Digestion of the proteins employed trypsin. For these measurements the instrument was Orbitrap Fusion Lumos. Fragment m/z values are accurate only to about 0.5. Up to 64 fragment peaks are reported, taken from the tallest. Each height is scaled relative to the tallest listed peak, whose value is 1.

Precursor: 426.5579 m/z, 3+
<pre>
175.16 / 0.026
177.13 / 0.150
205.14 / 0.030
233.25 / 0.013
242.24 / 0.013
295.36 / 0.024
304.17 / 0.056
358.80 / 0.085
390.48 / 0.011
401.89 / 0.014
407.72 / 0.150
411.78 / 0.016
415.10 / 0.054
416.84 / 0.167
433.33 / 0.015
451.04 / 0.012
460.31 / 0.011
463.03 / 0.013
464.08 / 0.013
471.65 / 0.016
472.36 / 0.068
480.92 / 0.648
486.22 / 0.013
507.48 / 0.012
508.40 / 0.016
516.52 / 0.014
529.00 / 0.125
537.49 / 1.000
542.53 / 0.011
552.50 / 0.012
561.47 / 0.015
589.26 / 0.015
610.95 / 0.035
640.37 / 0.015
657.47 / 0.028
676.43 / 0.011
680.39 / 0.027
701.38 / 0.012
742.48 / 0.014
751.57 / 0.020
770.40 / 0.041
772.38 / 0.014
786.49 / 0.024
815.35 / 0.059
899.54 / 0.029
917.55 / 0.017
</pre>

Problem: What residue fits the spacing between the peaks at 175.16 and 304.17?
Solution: The step is 129.01; glutamate (E) has residue mass 129.04 and matches it.

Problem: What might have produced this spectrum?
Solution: GFLKNEREER
Probability: 99%

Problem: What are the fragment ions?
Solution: {"y1": 175.16, "a2": 177.13, "b2": 205.14, "y4(2+)": 295.36, "y2": 304.17, "y8(3+)": 358.80, "y9(3+) or y6-18(2+)": 407.72, "y6(2+)": 416.84, "y7(2+)": 480.92, "y8(2+)": 537.49, "y9(2+)": 610.95, "y6-17": 815.35}

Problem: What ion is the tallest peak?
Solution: At m/z 537.49: y8(2+), corresponding to the last 8 residues (LKNEREER), charge 2+.

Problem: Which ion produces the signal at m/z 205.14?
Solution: It is b2 at m/z 205.14: the first 2 residues (GF), charge 1+.

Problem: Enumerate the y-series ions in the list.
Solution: y1, y2, y4, y6, y7, y8 and y9.

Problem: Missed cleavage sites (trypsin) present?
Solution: Cleavage was missed after K4 and R7, for a total of 2.